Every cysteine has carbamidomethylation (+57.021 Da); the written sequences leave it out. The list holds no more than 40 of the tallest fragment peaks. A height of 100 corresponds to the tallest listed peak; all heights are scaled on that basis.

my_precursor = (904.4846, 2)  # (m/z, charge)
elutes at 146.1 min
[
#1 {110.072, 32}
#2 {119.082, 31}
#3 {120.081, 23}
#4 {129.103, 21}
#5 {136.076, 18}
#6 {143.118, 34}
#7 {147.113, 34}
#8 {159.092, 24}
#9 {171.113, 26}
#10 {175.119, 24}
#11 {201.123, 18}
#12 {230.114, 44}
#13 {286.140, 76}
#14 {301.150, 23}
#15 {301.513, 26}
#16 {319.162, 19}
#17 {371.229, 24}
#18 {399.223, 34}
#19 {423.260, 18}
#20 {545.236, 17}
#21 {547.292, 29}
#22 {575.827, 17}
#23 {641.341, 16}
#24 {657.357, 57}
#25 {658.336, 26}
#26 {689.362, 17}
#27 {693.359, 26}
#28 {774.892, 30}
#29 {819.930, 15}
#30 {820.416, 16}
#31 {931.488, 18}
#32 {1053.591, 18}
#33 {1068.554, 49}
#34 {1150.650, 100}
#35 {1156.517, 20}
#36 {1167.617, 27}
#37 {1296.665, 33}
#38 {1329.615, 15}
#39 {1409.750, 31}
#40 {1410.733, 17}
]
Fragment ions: 147.113 (y1 +K) | 423.260 (y3 +YL) | 689.362 (y5 +HE) | 931.488 (y7 +EI) | 1068.554 (y8 +H) | 1167.617 (y9 +V) | 1296.665 (y10 +E) | 1409.750 (y11 +L) | 171.113 (b2 +GI) | 286.140 (b3 +D) | 399.223 (b4 +I) | 693.359 (b12++) | 774.892 (b13++ +Y) | 129.103 (y1-H2O) | 143.118 (a2) | 371.229 (a4) | 110.072 (Imm-H) | 136.076 (Imm-Y)
Possible sequences:
  GIDILEVHEIHEYLK, probability 99%
Modified residues: none
Chemical formula: C83H130N20O25
Monoisotopic mass: 1806.9516 Da
Precursor mass error: +1.7 ppm
Intensity explained: 48%
Bond coverage: 11 of 14
Protein's organism: Gallus gallus
Neutral mass: 1806.955 Da
Stretches of unproven order: G1-I2, E9-I10, H11-E12

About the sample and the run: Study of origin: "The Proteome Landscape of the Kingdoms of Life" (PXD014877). Recorded for this sample: organism: Gallus gallus; fraction: high-pH fraction 7. Enzyme: trypsin. Instrument: Q Exactive (fragmentation by HCD).